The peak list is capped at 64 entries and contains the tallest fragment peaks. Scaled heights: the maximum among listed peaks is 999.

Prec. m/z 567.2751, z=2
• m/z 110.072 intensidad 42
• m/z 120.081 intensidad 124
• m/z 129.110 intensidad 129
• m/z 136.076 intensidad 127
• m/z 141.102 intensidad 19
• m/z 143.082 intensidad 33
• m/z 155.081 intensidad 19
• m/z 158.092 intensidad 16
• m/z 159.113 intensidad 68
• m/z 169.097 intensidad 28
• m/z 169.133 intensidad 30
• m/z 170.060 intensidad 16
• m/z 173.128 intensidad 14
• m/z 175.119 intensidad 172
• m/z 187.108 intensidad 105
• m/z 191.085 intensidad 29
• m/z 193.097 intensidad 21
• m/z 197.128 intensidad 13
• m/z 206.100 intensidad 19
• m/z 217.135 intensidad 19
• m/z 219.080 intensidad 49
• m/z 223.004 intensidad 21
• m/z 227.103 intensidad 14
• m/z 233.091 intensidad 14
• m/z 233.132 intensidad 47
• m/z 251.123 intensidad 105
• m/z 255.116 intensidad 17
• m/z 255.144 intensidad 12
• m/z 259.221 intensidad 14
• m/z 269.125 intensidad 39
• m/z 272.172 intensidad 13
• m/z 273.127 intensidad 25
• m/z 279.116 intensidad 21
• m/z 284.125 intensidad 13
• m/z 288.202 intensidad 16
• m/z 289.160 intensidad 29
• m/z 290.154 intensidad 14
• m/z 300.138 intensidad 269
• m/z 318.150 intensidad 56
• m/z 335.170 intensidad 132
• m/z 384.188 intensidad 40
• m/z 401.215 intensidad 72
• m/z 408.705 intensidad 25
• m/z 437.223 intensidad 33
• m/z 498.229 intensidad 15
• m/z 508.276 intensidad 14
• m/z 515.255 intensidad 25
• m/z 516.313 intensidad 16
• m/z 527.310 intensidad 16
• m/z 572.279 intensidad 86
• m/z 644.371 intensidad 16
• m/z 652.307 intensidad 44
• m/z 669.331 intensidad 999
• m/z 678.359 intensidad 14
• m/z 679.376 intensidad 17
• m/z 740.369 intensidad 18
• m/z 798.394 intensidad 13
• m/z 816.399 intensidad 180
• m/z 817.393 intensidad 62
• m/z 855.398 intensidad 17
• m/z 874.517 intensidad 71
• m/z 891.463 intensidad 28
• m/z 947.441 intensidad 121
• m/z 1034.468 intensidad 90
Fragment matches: 175.119 = y1, 401.215 = y3, 515.255 = y4, 572.279 = y5, 669.331 = y6, 335.170 = y6^2, 816.399 = y7, 408.705 = y7^2, 947.441 = y8, 1034.468 = y9, 187.108 = b2, 318.150 = b3, 158.092 = y1-17, 384.188 = y3-17, 498.229 = y4-17, 652.307 = y6-17, 798.394 = y7-18, 169.097 = b2-18, 300.138 = b3-18, 159.113 = a2, 290.154 = a3, 155.081 = int(PG), 191.085 = int(SM-28), 219.080 = int(SM), 227.103 = int(PE), 251.123 = int(MF-28), 269.125 = int(PGN), 279.116 = int(MF), 120.081 = Imm-F
Best hit: VSMFPGNPER, almost certain
Modified residues: none | Molecular formula: C49H76N14O15S | Calculated mass: 1132.5335 Da | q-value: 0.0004 | From protein: Solute carrier family 12 member 5 (SLC12A5, Q9H2X9) | Neutral mass: 1132.536 Da | Peptide ends: one end was not made by the enzyme | Residues the ladder does not order: P8-E9

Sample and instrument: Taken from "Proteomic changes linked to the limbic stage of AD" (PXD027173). The sample was sourced from Homo sapiens. Sample conditions: material: brain tissue, entorhinal cortex; clinical group: Alzheimer's disease (Braak stage III-IV); extract: NAS-d3 chemical acetylation, unenriched peptides (global proteome and acetylome). Enzymatic digestion was performed using trypsin. Measured on Q Exactive HF (HCD).